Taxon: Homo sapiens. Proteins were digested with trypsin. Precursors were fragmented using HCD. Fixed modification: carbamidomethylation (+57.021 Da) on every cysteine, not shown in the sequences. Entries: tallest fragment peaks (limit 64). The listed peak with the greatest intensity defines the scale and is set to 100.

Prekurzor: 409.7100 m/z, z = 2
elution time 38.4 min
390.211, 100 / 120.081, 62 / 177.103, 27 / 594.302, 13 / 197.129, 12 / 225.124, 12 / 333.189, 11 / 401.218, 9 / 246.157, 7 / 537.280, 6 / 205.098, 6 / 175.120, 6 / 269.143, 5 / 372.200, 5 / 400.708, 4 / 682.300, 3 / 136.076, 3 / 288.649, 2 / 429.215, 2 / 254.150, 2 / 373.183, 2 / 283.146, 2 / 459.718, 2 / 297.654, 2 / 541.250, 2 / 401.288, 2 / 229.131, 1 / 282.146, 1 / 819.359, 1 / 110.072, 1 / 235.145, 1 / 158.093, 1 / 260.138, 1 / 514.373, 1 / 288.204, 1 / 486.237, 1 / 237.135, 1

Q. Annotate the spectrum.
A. 120.081: immonium F, 158.093: y1-NH3, 175.120: y1, 177.103: int(GF-CO), 197.129: a2, 205.098: int(GF), 225.124: b2, 229.131: y2-NH3, 246.157: y2, 254.150: a3, 260.138: y5-H2O 2+, 269.143: y5 2+, 282.146: b3, 288.649: y6-H2O 2+, 297.654: y6 2+, 333.189: y3, 372.200: y4-H2O, 373.183: y4-NH3, 390.211: y4, 400.708: prec-H2O 2+, 401.218: a4, 429.215: b4, 486.237: b5, 537.280: y5, 594.302: y6

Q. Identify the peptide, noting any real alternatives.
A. (pyro)-QLGFGSAR
P(correct): 90%

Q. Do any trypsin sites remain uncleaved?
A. Count: 0.

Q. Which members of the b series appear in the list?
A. b2, b3, b4 and b5.